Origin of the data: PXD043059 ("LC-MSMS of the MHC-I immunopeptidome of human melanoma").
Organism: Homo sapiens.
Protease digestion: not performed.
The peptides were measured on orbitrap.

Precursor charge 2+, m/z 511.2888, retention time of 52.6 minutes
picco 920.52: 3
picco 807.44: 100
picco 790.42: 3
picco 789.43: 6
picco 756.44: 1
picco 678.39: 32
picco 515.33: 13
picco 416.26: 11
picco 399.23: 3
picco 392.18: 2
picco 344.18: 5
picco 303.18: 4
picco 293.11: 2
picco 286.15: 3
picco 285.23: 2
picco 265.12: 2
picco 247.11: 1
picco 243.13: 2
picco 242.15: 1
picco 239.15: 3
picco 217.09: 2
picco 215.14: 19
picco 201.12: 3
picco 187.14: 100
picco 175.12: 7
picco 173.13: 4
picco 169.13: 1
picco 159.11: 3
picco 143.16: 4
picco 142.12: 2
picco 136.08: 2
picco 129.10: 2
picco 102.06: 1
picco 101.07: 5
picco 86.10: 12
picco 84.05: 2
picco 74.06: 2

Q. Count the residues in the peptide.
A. 8 amino acid residues.

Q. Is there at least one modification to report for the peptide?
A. Nope.

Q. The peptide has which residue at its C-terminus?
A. Arginine, written R.

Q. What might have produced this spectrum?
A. TIEYVIQR
Posterior probability: 99%

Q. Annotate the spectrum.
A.
74.06  a1
84.05  E-H2O immonium
86.10  L/I immonium
101.07  Q immonium
102.06  E immonium
136.08  Y immonium
175.12  y1
187.14  a2
215.14  b2
242.15  internal IQ
243.13  internal IE
265.12  internal EY-CO
286.15  y2-NH3
293.11  internal EY
303.18  y2
344.18  b3
392.18  internal EYV
399.23  y3-NH3
416.26  y3
515.33  y4
678.39  y5
789.43  y6-H2O
790.42  y6-NH3
807.44  y6
920.52  y7

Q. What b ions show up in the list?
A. b2 and b3.

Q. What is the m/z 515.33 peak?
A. Ion y4 is the peak at m/z 515.33: the last 4 residues (VIQR), charge 1+.

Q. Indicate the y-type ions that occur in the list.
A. y1, y2, y3, y4, y5, y6 and y7.